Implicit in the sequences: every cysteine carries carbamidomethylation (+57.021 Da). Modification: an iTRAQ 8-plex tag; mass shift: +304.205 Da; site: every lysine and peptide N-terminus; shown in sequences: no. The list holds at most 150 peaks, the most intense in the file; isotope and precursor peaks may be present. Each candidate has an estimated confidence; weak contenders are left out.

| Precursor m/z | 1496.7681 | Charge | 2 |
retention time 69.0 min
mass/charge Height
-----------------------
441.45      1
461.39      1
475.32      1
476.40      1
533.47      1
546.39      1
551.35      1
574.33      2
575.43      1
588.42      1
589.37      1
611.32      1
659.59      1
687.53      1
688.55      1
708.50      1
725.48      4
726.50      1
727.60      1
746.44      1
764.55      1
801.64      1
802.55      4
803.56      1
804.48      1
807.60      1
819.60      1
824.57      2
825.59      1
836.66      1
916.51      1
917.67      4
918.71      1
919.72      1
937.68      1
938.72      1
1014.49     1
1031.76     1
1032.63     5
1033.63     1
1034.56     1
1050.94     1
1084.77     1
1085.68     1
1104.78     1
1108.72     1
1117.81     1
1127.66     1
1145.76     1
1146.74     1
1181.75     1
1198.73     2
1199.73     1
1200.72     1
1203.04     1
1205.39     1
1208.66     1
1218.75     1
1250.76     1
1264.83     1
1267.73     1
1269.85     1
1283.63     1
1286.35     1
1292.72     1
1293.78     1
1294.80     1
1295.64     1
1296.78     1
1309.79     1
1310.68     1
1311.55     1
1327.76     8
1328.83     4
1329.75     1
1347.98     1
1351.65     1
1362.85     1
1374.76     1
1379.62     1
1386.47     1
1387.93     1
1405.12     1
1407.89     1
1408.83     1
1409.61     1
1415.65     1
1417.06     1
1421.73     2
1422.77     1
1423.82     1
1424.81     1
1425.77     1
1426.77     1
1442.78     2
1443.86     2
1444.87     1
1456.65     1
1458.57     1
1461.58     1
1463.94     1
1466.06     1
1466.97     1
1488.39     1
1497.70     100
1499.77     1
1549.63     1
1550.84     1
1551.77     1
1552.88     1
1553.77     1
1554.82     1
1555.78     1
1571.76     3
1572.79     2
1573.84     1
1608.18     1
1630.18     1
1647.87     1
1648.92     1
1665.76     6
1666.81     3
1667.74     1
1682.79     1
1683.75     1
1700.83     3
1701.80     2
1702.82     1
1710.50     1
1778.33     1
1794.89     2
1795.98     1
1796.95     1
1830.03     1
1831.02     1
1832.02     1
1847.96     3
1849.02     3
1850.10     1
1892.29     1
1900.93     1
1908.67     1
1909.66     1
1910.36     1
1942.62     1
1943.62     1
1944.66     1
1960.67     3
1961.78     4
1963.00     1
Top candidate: VGIIDDDIFEEDENFLVHLSNVR
Match confidence: 99%
Mods: only the fixed ones | Monoisotopic mass: 2991.5132 Da | Mass error: +2.8 ppm | Intensity explained: 43% | Residues the ladder does not order: V1-G2, S20-R23
Assigned peaks: b2+ at 461.39; y4+ at 475.32; y4+ 13C at 476.40; a3+ at 546.39; b3+ at 574.33; b3+ 13C at 575.43; y5+ at 588.42; y5+ 13C at 589.37; a4+ at 659.59; b4+ at 687.53; b4+ 13C at 688.55; y6-NH3+ at 708.50; y6+ at 725.48; y6+ 13C at 726.50; b5+ at 802.55; b5+ 13C at 803.56; y7+ at 824.57; y7+ 13C at 825.59; b6+ at 917.67; b6+ 13C at 918.71; y8+ at 937.68; y8+ 13C at 938.72; b7-H2O+ at 1014.49; b7+ at 1032.63; b7+ 13C at 1033.63; y9+ at 1084.77; y9+ 13C at 1085.68; b8-H2O+ at 1127.66; b8+ at 1145.76; b8+ 13C at 1146.74; y10-NH3+ at 1181.75; y10+ at 1198.73; y10+ 13C at 1199.73; a9+ at 1264.83; b9+ at 1292.72; b9+ 13C at 1293.78; y11-H2O+ at 1309.79; y11-NH3+ at 1310.68; y11-NH3+ 13C at 1311.55; y11+ at 1327.76; y11+ 13C at 1328.83; b10+ at 1421.73; b10+ 13C at 1422.77; y12-NH3+ at 1425.77; y12-NH3+ 13C at 1426.77; y12+ at 1442.78; y12+ 13C at 1443.86; b11+ at 1550.84; b11+ 13C at 1551.77; y13-H2O+ at 1553.77; y13+ at 1571.76; y13+ 13C at 1572.79; b12-H2O+ at 1647.87; b12-H2O+ 13C at 1648.92; b12+ at 1665.76; b12+ 13C at 1666.81; y14-H2O+ at 1682.79; y14-H2O+ 13C at 1683.75; y14+ at 1700.83; y14+ 13C at 1701.80; b13+ at 1794.89; b13+ 13C at 1795.98; y15+ at 1847.96; y15+ 13C at 1849.02

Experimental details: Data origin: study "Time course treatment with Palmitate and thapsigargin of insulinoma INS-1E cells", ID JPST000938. Source organism: Rattus rattus. For digestion, trypsin was used. Run on LTQ Orbitrap Velos, fragmented with CID. Low-resolution MS/MS; allow 0.5 m/z on fragment masses.